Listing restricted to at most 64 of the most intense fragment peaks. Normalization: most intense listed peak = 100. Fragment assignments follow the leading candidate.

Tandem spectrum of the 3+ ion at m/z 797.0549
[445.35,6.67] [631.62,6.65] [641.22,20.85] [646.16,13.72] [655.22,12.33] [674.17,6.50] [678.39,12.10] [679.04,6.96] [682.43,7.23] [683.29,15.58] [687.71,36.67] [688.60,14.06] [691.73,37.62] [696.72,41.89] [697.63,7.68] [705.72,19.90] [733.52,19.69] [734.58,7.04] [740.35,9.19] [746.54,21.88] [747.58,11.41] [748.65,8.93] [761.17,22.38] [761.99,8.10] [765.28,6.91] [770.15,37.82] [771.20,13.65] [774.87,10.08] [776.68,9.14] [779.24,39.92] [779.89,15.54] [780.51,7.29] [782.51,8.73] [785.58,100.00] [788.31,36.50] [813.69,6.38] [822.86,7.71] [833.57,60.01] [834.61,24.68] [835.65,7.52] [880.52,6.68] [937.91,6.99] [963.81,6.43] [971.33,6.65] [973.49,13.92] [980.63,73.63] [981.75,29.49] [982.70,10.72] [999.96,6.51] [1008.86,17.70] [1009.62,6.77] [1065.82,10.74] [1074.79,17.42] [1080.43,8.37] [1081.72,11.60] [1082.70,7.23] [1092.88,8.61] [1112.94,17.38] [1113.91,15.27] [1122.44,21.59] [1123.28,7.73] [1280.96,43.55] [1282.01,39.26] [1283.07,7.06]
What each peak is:
- y4, 445.35
- y6, 631.62
- b12-H2O 2+, 646.16
- b12 2+, 655.22
- y19 3+, 691.73
- b13-H2O 2+, 696.72
- b13 2+, 705.72
- y7, 746.54
- y7 13C, 747.58
- b14-H2O 2+, 770.15
- b14 2+, 779.24
- b15-H2O 2+, 813.69
- b15 2+, 822.86
- y8, 833.57
- y8 13C, 834.61
- y9, 980.63
- y9 13C, 981.75
- b19 2+, 1008.86
- b20 2+, 1065.82
- b10-H2O, 1074.79
- y20 2+, 1080.43
- y10, 1081.72
- y10 13C, 1082.70
- b10, 1092.88
- b21 2+, 1122.44
Proposed sequence: ETSNPIHLTVDTTFSDDAANIK
Assignment confidence: 99%
Chemical formula: C102H161N27O39
Share of listed intensity explained: 48%
Backbone bonds with an ion: 12 of 21
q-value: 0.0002
Protein: Eukaryotic translation initiation factor 3 subunit F (SELMODRAFT_127524, D8QX02)
Protein positions: 112-133
Organism: Selaginella moellendorffii

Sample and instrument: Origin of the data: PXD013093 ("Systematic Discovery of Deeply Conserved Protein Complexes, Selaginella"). Sampled organism(s): Selaginella moellendorffii. Enzyme: trypsin. The mass spectrometer was Orbitrap Fusion Lumos. Fragments were measured at unit resolution, so match them within 0.5 m/z.